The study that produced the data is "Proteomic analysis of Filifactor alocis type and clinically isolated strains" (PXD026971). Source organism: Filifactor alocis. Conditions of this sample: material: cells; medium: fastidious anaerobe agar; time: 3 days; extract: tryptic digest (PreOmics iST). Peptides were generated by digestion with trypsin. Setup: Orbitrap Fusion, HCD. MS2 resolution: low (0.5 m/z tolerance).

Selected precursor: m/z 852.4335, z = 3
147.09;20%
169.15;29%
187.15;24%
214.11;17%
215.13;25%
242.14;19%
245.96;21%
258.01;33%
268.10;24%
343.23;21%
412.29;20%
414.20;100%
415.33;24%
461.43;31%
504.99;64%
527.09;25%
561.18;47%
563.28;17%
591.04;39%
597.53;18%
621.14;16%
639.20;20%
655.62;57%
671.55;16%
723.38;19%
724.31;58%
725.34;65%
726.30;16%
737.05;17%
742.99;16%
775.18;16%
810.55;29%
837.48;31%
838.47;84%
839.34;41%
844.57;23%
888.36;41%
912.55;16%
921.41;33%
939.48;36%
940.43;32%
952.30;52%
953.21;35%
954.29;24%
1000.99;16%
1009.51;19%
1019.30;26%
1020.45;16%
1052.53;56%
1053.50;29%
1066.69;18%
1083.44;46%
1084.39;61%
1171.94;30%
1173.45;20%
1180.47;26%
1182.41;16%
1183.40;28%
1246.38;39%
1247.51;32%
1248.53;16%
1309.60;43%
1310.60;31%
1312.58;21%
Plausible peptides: {"VPTRAEAITLQEYMDLYM[Oxidation]PAVK": "high"}
Modified residues: oxidation on M18
Precursor error: -1.0 ppm
Intensity explained: 55%
Protein match: Copper amine oxidase-like N-terminal domain-containing protein (HMPREF0389_01643, D6GU53)
Location: 336-357
Order taken from the database: V1-A7, P19-A20
Peak assignments:
147.09 y1
169.15 a2
245.96 y2
414.20 y4
415.33 y4 isotope
561.18 y5
591.04 b11++
655.62 b12++
724.31 y6
725.34 b7
726.30 b7 isotope
737.05 b13++
837.48 y7
838.47 b8
839.34 b8 isotope
921.41 b9-H2O
939.48 b9
952.30 y8
953.21 y8 isotope
1052.53 b10
1053.50 b10 isotope
1083.44 y9
1180.47 y20++ or b11
1246.38 y10
1247.51 y10 isotope
1309.60 b12
1310.60 b12 isotope